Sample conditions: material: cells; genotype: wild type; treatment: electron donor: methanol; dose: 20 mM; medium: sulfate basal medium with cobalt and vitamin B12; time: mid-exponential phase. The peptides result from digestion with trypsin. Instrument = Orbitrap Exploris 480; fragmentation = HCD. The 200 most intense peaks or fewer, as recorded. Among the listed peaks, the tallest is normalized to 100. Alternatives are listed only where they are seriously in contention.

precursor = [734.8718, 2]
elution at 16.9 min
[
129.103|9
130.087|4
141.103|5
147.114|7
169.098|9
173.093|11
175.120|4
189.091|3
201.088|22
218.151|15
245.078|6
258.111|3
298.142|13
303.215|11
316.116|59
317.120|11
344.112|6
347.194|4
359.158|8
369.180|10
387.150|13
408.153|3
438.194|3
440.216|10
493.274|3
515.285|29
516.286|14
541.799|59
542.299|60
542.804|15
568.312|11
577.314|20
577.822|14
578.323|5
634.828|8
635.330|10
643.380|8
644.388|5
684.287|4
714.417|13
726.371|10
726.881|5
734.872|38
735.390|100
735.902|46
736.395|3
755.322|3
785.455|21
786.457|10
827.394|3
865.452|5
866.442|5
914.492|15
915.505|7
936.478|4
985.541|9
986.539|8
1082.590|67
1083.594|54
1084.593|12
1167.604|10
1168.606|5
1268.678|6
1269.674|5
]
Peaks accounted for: 129.103 (y1-H2O), 130.087 (y1-NH3), 141.103 (int AP-CO), 147.114 (y1), 169.098 (int AP), 173.093 (a2), 201.088 (b2), 218.151 (y2), 245.078 (int ED), 298.142 (int PAE), 316.116 (b3), 317.120 (b3 isotope), 347.194 (y3), 359.158 (a4), 369.180 (int APAE), 387.150 (b4), 440.216 (int PAEAA), 493.274 (y10²⁺), 515.285 (y5), 516.286 (y5 isotope), 541.799 (y11²⁺), 542.299 (y11²⁺ isotope), 542.804 (y11²⁺ 2nd isotope), 568.312 (y12-H2O²⁺), 577.314 (y12²⁺), 634.828 (y13²⁺), 635.330 (y13²⁺ isotope), 643.380 (y6), 644.388 (y6 isotope), 684.287 (b7), 714.417 (y7), 734.872 (parent²⁺), 755.322 (b8), 785.455 (y8), 786.457 (y8 isotope), 914.492 (y9), 985.541 (y10), 986.539 (y10 isotope), 1082.590 (y11), 1083.594 (y11 isotope), 1084.593 (y11 2nd isotope)
First choice: AEDAPAEAAKPAEAK
Assignment confidence: 99%
Precursor mass error: +5.8 ppm
Explained intensity: 73%
Bond coverage: 12 of 14
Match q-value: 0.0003
Source protein: Heterodisulfide reductase subunit A (C3Y92_17695, A0A4P6HU23)
Location: 326-340
Precursor neutral mass: 1467.729 Da
Order taken from the database: A1-E2, P11-A12